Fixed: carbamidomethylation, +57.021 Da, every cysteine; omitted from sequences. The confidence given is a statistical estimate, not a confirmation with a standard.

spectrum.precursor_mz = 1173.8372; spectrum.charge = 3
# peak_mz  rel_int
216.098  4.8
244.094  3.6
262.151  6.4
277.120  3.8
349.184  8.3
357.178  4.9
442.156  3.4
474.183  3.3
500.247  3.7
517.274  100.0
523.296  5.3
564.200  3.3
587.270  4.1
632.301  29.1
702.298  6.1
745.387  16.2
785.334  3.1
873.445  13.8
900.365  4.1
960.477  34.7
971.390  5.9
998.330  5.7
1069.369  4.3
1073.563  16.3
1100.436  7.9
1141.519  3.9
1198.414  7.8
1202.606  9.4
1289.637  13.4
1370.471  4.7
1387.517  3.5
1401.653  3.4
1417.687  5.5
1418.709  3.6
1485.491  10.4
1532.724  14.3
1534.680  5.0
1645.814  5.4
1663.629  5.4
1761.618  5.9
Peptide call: SPSSDLDT[+79.9663]DAEGDDFELLDQSELSQLDPASSR
Confidence: 98%
Modifications: phosphorylation on T8
Elemental formula: C141H220N37O66P
Error: +4.7 ppm
Intensity explained: 93%
Cleavages seen: 22 of 31
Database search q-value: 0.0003
Source protein: Reticulophagy regulator 3 (RETREG3, Q86VR2)
Taxon: Homo sapiens
Neutral mass: 3518.490 Da
Residues whose order the peaks leave open: S1-D5, T8-D9, G12-D13, F15-E16, P28-A29, S31-R32
Assigned peaks: 216.098: internal QS | 244.094: internal DQ | 262.151: y2 | 277.120: internal FE | 349.184: y3 | 357.178: internal LDQ | 474.183: b5 | 500.247: y5-NH3 | 517.274: y5 | 587.270: b6 | 632.301: y6 | 702.298: b7 | 745.387: y7 | 785.334: b8-H3PO4 | 873.445: y8 | 900.365: b9-H3PO4 | 960.477: y9 | 971.390: b10-H3PO4 | 998.330: b9 | 1069.369: b10 | 1073.563: y10 | 1100.436: b11-H3PO4 | 1198.414: b11 | 1202.606: y11 | 1289.637: y12 | 1370.471: b13 | 1387.517: b14-H3PO4 | 1417.687: y13 | 1485.491: b14 | 1532.724: y14 | 1645.814: y15 | 1663.629: b16-H3PO4 | 1761.618: b16

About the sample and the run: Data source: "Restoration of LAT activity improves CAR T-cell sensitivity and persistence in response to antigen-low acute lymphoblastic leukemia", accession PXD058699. Sampled organism(s): Homo sapiens. Digested with trypsin. The mass spectrometer used was Q Exactive HF-X, with HCD as the fragmentation method.